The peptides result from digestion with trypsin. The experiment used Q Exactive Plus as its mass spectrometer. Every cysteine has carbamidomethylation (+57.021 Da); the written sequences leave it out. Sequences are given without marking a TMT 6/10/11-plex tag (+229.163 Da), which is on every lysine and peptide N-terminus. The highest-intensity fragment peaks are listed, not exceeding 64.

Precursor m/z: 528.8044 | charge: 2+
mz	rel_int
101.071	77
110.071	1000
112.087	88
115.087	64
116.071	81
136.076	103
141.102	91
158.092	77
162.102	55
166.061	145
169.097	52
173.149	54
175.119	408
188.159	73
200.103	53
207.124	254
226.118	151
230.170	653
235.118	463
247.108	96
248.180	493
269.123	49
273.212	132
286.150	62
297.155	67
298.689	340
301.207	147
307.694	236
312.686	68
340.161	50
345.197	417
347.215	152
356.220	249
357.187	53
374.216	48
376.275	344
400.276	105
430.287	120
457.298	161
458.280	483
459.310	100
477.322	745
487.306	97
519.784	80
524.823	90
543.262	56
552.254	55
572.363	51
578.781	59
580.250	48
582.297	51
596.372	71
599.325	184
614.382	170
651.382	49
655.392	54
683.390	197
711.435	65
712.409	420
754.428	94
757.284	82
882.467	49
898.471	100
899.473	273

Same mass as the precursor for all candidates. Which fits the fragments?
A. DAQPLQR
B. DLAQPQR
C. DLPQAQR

DLPQAQR, choice C.

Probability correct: 99%
Fragment ions: {"101.07": "imm(Q)", "112.09": "imm(R-NH3)", "158.09": "y1-NH3", "175.12": "y1", "230.17": "whole tag", "286.15": "y2-NH3", "297.16": "int. PQA", "345.20": "b1", "357.19": "y3-NH3", "374.22": "y3", "430.29": "a2", "458.28": "b2", "582.30": "y5-NH3", "599.33": "y5", "655.39": "a4", "683.39": "b4", "712.41": "y6", "754.43": "b5"}